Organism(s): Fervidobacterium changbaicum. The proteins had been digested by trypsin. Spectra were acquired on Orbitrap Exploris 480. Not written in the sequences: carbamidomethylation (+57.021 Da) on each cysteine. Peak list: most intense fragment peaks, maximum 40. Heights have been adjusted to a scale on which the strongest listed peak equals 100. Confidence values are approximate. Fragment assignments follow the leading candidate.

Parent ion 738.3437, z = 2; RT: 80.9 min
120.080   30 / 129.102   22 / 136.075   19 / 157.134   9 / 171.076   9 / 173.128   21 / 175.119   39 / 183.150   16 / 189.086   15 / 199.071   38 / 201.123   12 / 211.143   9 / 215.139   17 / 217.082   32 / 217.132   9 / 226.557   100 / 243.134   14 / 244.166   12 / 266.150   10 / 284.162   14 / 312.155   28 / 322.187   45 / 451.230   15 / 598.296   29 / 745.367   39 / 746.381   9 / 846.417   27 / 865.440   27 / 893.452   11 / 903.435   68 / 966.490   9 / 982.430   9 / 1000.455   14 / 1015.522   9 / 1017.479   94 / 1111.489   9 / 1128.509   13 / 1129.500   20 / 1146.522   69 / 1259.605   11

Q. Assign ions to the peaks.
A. 175.119 is y1 +R, 322.187 is y2 +F, 451.230 is y3 +E, 598.296 is y4 +F, 745.367 is y5 +F, 846.417 is y6 +T, 903.435 is y7 +G, 1017.479 is y8 +N, 1146.522 is y9 +E, 1259.605 is y10 +I, 217.082 is b2 +ES, 1000.455 is y8-NH3, 1128.509 is y9-H2O, 1129.500 is y9-NH3, 199.071 is b2-H2O, 312.155 is b3-H2O, 189.086 is a2, 173.128 is int(SI-CO), 201.123 is int(SI), 215.139 is int(IE-CO), 243.134 is int(IE), 120.080 is imm F

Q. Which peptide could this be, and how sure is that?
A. ESIENGTFFEFR
Probability correct: 99%